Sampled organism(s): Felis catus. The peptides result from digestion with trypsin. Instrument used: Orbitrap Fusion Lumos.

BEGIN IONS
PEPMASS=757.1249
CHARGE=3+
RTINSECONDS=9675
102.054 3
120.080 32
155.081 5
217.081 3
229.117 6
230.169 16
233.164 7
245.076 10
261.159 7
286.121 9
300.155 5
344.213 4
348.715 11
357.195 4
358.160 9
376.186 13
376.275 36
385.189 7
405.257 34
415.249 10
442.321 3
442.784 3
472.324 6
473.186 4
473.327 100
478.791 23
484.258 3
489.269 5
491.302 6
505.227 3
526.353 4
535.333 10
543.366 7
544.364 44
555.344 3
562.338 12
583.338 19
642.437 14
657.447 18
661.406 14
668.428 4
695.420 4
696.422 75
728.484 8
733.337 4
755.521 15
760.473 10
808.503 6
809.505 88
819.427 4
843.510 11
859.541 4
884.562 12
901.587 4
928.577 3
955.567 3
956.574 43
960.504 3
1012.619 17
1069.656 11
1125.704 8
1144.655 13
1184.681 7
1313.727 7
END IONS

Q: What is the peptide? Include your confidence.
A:
* [+229.1629]-VLTVLEQIPGMVVVADK[+229.1629] (99%)

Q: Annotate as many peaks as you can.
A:
y_1+ 376.275
b_7+ 1012.619
intact tag 230.169
b_5+ 755.521
b_4+ 642.437
y_4+ 661.406
y_9+ 1144.655
y_3+ 562.338
b_6+ 884.562
y_5+ 760.473
b_8+ 1125.704
b_3+ 543.366
y_2+ 491.302
y_6+ 859.541
Imm-E 102.054
b_2+ 442.321
Apparently also in the isolation window: [+229.1629]-NAPAIIFIDELDAIAPK[+229.1629] [z=3] - b_2+ 415.249, y_2+ 473.327, y_3+ 544.364, b_4+ 583.338, y_4+ 657.447, b_5+ 696.422, y_5+ 728.484, b_6+ 809.505, y_6+ 843.510, b_7+ 956.574, b_8+ 1069.656, b_9+ 1184.681, b_10+ 1313.727